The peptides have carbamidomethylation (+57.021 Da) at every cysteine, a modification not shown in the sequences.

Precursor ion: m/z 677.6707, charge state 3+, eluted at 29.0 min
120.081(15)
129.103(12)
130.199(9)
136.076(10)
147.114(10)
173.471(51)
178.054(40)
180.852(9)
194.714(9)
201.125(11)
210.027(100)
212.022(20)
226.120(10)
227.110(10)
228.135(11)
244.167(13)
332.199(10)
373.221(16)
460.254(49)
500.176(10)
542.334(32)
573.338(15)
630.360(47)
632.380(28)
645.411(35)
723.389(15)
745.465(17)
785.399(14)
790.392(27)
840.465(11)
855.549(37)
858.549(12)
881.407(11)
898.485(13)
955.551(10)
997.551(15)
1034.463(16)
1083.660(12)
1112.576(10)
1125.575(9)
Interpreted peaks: 373.221 = y3 +PTR, 460.254 = y4 +S, 573.338 = y5 +I, 630.360 = y6 +G, 790.392 = y7 +C, 1034.463 = y9 +DE, 785.399 = b7, 898.485 = b8 +L, 997.551 = b9 +V, 1112.576 = b10 +D, 136.076 = immonium Y
Proposed sequence: ANSVLHYLVDECGISPTR
Estimated confidence: very strong, 99%
PTMs: only the fixed ones | Theoretical neutral mass: 2029.9891 Da | Cleavages seen: 9 of 17 | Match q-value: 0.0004 | Protein match: Flagellar motor rotation protein MotB (motB, Q1PWX8) | Position in protein: 162-179 | Order taken from the database: A1-Y7, P16-R18

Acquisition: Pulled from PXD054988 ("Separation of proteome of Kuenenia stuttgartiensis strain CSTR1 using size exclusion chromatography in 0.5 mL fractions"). The sample analysed here came from Candidatus Kuenenia stuttgartensis. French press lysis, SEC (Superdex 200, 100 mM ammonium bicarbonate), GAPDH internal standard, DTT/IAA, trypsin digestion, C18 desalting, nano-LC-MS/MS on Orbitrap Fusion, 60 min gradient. The protease used was trypsin. Acquired on Orbitrap Fusion with HCD.